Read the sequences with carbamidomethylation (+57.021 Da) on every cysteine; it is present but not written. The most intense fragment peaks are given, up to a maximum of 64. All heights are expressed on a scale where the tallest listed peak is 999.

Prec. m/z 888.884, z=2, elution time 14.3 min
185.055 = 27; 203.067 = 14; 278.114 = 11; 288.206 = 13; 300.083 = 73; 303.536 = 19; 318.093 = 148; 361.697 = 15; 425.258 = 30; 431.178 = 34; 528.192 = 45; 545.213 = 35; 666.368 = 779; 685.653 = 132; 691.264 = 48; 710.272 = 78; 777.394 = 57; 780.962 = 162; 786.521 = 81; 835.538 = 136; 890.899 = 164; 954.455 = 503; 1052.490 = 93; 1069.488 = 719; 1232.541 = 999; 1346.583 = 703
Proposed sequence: DSDLNYDCQPGSHLR
Confidence in the match: 0.99
Monoisotopic mass: 1775.7533 Da
Matched intensity: 83%
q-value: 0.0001
Source protein: Uncharacterized protein (CHLRE_14g616700v5, A0A2K3CXM6)
Protein positions: 914-928
Taxon: Chlamydomonas reinhardtii
Stretches of unproven order: D1-S2, C8-Q9, P10-S12, L14-R15
Labelled peaks: 185.055 [b2-H2O], 203.067 [b2], 278.114 [int. NY], 288.206 [y2], 300.083 [b3-H2O], 318.093 [b3], 425.258 [y3], 431.178 [b4], 528.192 [b5-NH3], 545.213 [b5], 666.368 [y6], 691.264 [b6-NH3], 777.394 [y7-NH3], 954.455 [y8], 1069.488 [y9], 1232.541 [y10], 1346.583 [y11]

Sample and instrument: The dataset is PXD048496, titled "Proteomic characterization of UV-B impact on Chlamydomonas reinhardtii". This one is from Chlamydomonas reinhardtii. Experimental condition: material: cells, membrane-enriched pellet; treatment: control (UV-B blocked); time: 16 h; medium: High Salt Medium. The peptides come from proteins digested with trypsin. MS instrument: Q Exactive HF.